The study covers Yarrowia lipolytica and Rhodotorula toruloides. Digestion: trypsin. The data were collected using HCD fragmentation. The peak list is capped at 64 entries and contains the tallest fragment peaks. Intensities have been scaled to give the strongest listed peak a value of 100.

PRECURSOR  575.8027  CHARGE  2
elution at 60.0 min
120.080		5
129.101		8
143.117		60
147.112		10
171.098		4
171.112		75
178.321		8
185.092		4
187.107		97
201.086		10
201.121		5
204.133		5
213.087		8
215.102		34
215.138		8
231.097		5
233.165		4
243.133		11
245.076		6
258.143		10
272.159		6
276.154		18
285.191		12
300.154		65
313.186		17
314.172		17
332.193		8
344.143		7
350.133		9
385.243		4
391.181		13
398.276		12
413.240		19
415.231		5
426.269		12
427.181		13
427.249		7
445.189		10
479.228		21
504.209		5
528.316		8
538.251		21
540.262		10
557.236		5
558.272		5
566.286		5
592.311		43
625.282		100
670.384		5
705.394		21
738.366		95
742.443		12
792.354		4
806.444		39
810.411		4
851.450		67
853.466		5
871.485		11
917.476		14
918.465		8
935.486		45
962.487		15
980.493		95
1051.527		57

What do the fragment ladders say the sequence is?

Precursor record: m/z 575.8027 | charge 2+ | neutral mass 1149.591 Da.

y ions read from the C-terminal end; the starting point is water plus a proton (19.018):
y1 147.112: +128.094 = K
y2 276.154: +129.042 = E
y3 391.181: +115.027 = D
y4 538.251: +147.070 = F
y5 625.282: +87.031 = S
y6 738.366: +113.084 = L/I
y7 851.450: +113.084 = L/I
y8 980.493: +129.043 = E
y9 1051.527: +71.034 = A
Taking the last y ion from MH+ leaves 99.07 = V

Reading from the N-terminal end, the b series starts at a proton (1.007):
b2 171.112: +170.105 = a gap (could be A + V, or G + L/I, in either order)
b3 300.154: +129.042 = E
b4 413.240: +113.086 = L/I

Record: peptide VAELISFDEK, matched; mass 1149.592 Da, calculated. The mass differences alone cannot distinguish L from I.

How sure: confident, 99%
Interpreted peaks: F immonium (120.080) | y1-H2O+ (129.101) | a2+ (143.117) | y1+ (147.112) | b2+ (171.112) | internal-AE (201.086) | internal-IS (201.121) | internal-EL-CO (215.138) | internal-EL (243.133) | internal-DE (245.076) | y2-H2O+ (258.143) | a3+ (272.159) | y2+ (276.154) | b3+ (300.154) | internal-AEL (314.172) | internal-SFD (350.133) | a4+ (385.243) | y3+ (391.181) | b4+ (413.240) | y4+ (538.251) | y5+ (625.282) | y6+ (738.366) | y7+ (851.450) | y8-H2O+ (962.487) | y8+ (980.493) | y9+ (1051.527)